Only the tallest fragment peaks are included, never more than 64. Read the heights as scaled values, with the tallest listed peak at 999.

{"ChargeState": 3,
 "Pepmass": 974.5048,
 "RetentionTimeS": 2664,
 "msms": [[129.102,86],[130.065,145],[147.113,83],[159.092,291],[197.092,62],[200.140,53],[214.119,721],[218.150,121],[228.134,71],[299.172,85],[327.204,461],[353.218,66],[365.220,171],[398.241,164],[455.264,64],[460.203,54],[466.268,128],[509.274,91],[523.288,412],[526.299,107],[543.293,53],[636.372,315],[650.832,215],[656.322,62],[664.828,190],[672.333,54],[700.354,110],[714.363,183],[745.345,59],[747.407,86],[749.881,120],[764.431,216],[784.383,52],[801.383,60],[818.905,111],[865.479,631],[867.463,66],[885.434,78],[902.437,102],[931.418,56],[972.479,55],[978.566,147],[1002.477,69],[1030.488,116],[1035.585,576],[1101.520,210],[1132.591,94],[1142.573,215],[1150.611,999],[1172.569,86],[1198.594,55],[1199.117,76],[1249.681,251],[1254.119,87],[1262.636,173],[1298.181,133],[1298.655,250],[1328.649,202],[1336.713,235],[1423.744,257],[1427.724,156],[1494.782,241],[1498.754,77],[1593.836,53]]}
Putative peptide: VNLAGATEEKEWVASSVDGLTQLGTFAK
P(correct): 99%
Modified residues: none | Calculated monoisotopic mass: 2920.4818 Da | Error: +3.7 ppm | Matched intensity: 80% | From protein: Xylose isomerase domain-containing protein TIM barrel (Celly_1666, F0RAT4) | Residues: 166-193 | Species: Cellulophaga lytica | Residues whose order the peaks leave open: V1-N2, T7-E9, K10-E11
Assignments: 129.102 [y1-H2O]; 147.113 [y1]; 159.092 [Imm-W]; 197.092 [b2-NH3]; 200.140 [y2-H2O]; 214.119 [b2]; 218.150 [y2]; 228.134 [internal NL]; 299.172 [internal NLA]; 327.204 [b3]; 365.220 [y3]; 398.241 [b4]; 455.264 [b5]; 466.268 [y4]; 509.274 [b6-NH3]; 523.288 [y5]; 526.299 [b6]; 543.293 [internal KEWV]; 636.372 [y6]; 656.322 [b12-NH3(2+)]; 664.828 [b12(2+)]; 714.363 [b13(2+)]; 747.407 [y7-NH3]; 749.881 [b14(2+)]; 764.431 [y7]; 865.479 [y8]; 885.434 [b9]; 972.479 [b19(2+)]; 978.566 [y9]; 1035.585 [y10]; 1142.573 [b11]; 1150.611 [y11]; 1198.594 [y22(2+)]; 1249.681 [y12]; 1254.119 [y24-NH3(2+)]; 1262.636 [y24(2+)]; 1328.649 [b12]; 1336.713 [y13]; 1423.744 [y14]; 1427.724 [b13]; 1494.782 [y15]; 1498.754 [b14]

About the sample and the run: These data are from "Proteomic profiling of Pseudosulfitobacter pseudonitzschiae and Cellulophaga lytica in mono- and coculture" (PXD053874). Organisms in this study: Cellulophaga lytica and Pseudosulfitobacter pseudonitzschiae. Sample conditions: material: cells from agar colonies; medium: RMAR agar (1.2% agar). Proteins were cut into peptides with trypsin. Note that the data were acquired on Orbitrap Exploris 480 with HCD fragmentation.